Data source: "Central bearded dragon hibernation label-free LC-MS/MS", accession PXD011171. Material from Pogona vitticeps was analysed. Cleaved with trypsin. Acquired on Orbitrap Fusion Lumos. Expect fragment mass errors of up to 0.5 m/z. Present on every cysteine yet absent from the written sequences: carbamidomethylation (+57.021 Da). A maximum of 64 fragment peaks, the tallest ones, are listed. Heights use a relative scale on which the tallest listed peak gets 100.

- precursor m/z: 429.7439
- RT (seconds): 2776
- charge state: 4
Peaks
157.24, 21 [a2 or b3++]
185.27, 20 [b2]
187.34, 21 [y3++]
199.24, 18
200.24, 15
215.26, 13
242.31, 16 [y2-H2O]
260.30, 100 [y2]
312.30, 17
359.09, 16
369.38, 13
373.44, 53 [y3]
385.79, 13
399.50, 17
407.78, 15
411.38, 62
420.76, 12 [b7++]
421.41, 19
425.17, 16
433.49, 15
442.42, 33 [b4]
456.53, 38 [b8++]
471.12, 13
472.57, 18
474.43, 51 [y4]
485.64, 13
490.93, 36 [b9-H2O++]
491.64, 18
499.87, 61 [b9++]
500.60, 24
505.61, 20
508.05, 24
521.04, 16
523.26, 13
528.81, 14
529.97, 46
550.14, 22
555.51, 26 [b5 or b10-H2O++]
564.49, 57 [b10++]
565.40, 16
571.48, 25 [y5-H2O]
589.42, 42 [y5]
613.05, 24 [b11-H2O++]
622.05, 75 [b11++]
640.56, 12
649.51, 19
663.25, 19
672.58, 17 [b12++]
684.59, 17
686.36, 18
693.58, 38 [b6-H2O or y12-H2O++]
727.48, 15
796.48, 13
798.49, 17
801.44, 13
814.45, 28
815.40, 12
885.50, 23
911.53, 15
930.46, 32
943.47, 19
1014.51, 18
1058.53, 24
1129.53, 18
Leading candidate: IAKELREASEDTILK - 99%
Formula: C74H130N20O26
Calculated mass: 1714.9465 Da
Matched intensity: 48%
Protein: ATP synthase F(0) complex subunit e, mitochondrial (ATP5ME, A0A6J0SB83)
Residues: 71-85
Observed mass: 1714.946 Da
Order not fixed by the main ion series: I1-A2, K3-E4, L5-E7, L14-K15